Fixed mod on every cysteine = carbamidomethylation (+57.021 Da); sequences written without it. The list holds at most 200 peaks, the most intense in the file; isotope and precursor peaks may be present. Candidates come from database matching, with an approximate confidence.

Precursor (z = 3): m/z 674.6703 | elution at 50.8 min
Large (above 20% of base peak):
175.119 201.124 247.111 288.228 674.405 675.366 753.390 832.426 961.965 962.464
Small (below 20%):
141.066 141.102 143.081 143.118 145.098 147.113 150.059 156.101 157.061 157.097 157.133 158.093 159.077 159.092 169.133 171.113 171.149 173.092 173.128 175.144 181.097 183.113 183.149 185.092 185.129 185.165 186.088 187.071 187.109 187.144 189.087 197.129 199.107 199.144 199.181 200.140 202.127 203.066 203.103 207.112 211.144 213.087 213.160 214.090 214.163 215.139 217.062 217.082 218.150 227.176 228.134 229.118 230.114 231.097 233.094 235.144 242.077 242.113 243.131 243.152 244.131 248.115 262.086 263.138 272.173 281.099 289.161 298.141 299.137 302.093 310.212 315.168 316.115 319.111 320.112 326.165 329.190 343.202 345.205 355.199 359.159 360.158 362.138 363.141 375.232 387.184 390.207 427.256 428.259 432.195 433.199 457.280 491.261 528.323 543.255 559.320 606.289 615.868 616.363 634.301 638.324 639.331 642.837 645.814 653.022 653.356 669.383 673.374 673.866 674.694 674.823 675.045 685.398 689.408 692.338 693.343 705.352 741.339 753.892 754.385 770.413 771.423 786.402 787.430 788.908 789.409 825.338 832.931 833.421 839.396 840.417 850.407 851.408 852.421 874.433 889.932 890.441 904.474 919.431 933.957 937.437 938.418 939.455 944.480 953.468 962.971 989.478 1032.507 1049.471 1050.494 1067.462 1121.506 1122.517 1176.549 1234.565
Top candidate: VGSDSACDLVLTDATVSRR - very strong, 99%
Modified residues: only the fixed ones
Calculated monoisotopic mass: 2020.9848 Da
Mass error: +2.1 ppm
Intensity explained: 22%
Bond coverage: 10 of 18
Source protein: Sigma-54 dependent transcriptional regulator, Fis family (MXAN_4899, Q1D2R7)
Residues: 49-67
Organism: Myxococcus xanthus
Precursor neutral mass: 2020.989 Da
Residues whose order the peaks leave open: C7-D8, V10-D13, A14-R18
Peak labels: 157.097 = b2, 158.093 = y1-NH3, 175.119 = y1, 244.131 = b3, 345.205 = y6++, 359.159 = b4, 559.320 = y10++, 615.868 = y11++, 689.408 = y6, 753.390 = y13++, 753.892 = y13++ M+1, 788.908 = y14++, 789.409 = y14++ M+1, 832.426 = y15++, 832.931 = y15++ M+1, 889.932 = y16++, 890.441 = y16++ M+1, 961.965 = y18++, 962.464 = y18++ M+1, 962.971 = y18++ M+2

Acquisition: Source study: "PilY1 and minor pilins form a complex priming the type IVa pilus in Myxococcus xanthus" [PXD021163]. This one is from Myxococcus xanthus DK 1622. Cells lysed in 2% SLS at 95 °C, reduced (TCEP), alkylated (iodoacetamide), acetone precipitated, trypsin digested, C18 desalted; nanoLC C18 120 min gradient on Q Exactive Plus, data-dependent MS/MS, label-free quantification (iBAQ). Experimental condition: strain: DK1622 derivative. Digestion of the proteins employed trypsin.